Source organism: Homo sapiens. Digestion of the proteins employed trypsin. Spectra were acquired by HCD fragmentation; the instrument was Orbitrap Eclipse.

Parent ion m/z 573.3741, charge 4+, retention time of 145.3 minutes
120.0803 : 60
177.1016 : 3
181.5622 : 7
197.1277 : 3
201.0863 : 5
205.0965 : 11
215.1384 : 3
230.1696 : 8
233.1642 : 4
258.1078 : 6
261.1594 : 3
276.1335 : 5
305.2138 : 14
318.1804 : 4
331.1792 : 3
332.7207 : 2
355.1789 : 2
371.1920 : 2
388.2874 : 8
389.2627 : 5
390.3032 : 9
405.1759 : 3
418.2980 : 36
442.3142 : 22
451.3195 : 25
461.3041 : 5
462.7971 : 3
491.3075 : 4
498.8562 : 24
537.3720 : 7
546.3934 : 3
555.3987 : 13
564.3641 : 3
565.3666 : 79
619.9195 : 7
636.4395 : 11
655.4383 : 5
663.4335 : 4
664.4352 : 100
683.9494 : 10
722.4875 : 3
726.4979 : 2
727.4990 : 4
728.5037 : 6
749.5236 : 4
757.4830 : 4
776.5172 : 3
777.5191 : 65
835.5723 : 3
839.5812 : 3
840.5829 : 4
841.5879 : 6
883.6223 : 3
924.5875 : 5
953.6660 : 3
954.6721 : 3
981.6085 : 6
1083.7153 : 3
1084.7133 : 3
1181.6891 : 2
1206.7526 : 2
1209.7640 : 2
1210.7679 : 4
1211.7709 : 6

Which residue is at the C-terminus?
Lysine (K).

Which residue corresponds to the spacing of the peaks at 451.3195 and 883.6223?
Taking the difference yields 432.3028, in agreement with lysine (K) with a TMTpro tag, residue mass 432.3021.

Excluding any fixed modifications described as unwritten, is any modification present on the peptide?
Yes, it carries a TMTpro tag on the N-terminus, a TMTpro tag on K11 and a TMTpro tag on K12.

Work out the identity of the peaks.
[(451.3195, "y1 +K[TMTpro]"), (883.6223, "y2 +K[TMTpro]"), (442.3142, "y2^2"), (498.8562, "y3^2 +L"), (555.3987, "y4^2 +I"), (619.9195, "y5^2 +E"), (655.4383, "y6^2 +A"), (683.9494, "y7^2 +G"), (757.4830, "y8^2 +F"), (418.2980, "b1 +[TMTpro]-L"), (565.3666, "b2 +F"), (664.4352, "b3 +V"), (777.5191, "b4 +L"), (924.5875, "b5 +F"), (981.6085, "b6 +G"), (1181.6891, "b8 +AE"), (390.3032, "a1"), (537.3720, "a2"), (636.4395, "a3"), (749.5236, "a4"), (177.1016, "int(FG-CO)"), (201.0863, "int(AE)"), (205.0965, "int(FG)"), (233.1642, "int(LF-CO)"), (258.1078, "int(GAE)"), (261.1594, "int(LF)"), (276.1335, "int(FGA)"), (318.1804, "int(LFG)"), (371.1920, "int(GAEI)"), (405.1759, "int(FGAE)"), (546.3934, "int(LK[TMTpro])"), (120.0803, "imm. F"), (305.2138, "whole tag")]

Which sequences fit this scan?
[TMTpro]-LFVLFGAEILK[TMTpro]K[TMTpro] - 0.99